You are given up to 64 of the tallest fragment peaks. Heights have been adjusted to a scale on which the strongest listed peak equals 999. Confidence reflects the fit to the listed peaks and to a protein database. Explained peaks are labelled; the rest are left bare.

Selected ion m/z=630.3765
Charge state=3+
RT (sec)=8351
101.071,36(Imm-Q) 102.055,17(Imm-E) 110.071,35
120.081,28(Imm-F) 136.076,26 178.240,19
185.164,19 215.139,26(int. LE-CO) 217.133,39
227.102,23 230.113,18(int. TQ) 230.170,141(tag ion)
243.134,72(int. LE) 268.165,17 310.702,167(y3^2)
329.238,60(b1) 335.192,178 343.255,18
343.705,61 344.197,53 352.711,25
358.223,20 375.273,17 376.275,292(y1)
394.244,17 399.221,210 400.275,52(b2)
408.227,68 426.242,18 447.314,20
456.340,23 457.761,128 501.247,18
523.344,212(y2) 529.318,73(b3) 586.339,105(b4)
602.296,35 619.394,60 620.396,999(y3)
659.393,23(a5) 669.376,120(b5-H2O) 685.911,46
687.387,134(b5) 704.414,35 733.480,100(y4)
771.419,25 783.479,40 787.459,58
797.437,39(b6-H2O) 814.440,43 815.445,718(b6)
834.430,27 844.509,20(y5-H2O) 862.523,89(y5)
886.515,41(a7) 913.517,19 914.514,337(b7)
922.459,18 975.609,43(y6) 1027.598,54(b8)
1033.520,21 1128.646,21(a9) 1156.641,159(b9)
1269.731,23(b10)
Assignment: (tmt)-VAEGTQVLELPFK(tmt) [0.99]
Formula: C82[13C]8H147N17[15N]2O24 | Monoisotopic mass: 1888.1075 Da | Error: +0.1 ppm | Share of listed intensity explained: 74% | Bond coverage: 12 of 12 | Protein: Serpin family C member 1 (SERPINC1, A0ABI7WBG2) | Position in protein: 340-352 | Taxon: Felis catus | Observed mass: 1888.108 Da

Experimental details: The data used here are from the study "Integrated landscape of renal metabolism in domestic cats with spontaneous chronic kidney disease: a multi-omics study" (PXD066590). Sampled organism(s): Felis catus. The sample: material: kidney medulla. Digestion enzyme: trypsin. What were the spectra measured on? Orbitrap Fusion Lumos.